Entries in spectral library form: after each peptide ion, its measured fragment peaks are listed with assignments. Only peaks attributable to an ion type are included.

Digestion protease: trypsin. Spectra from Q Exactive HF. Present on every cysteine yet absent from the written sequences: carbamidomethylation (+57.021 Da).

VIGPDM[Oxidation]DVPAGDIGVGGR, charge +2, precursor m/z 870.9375
127.087 19 (int(GP-CO))
155.081 20 (int(GP))
175.119 88 (y1)
185.165 122 (a2)
213.160 55 (b2)
226.118 16 (int(PAG))
263.070 21 (int(DM[Oxidation]))
270.109 80 (int(GPD))
289.162 92 (y3)
341.146 14 (int(PAGD))
360.122 18 (int(PDM[Oxidation]))
362.138 36 (int(M[Oxidation]DV))
378.094 15 (int(DM[Oxidation]D))
417.143 44 (int(GPDM[Oxidation]))
445.251 91 (y5)
475.149 80 (int(PDM[Oxidation]D))
558.336 180 (y6)
574.217 34 (int(PDM[Oxidation]DV))
680.327 16 (b7-CH4SO)
730.384 49 (y8)
736.347 31 (y15++)
736.847 37 (y15++ iso1)
764.857 78 (y16++)
801.425 34 (y9)
815.395 14 (a8)
843.391 16 (b8)
898.473 999 (y10)
997.542 136 (y11)
1112.569 95 (y12)
1195.598 36 (y13-CH4SO)
1259.606 36 (y13)
1528.706 47 (y16)
ID confidence: almost certain, 99%

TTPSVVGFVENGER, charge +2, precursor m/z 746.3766
120.081 999 (immonium F)
175.119 398 (y1)
185.092 515 (b2-H2O)
203.102 308 (b2)
256.166 111 (int(VVG))
266.150 512 (int(PSV-H2O))
284.160 430 (int(PSV))
361.182 52 (y3)
383.228 48 (int(PSVV))
433.205 33 (int(GFVE))
440.249 34 (int(PSVVG))
468.248 38 (b5-H2O)
475.226 52 (y4)
604.268 109 (y5)
703.331 153 (y6)
771.407 29 (b8-H2O)
850.401 225 (y7)
907.426 712 (y8)
1006.494 545 (y9)
1105.554 93 (y10)
1192.591 140 (y11)
1271.632 28 (y12-H2O)
1289.648 208 (y12)
ID confidence: almost certain, 99%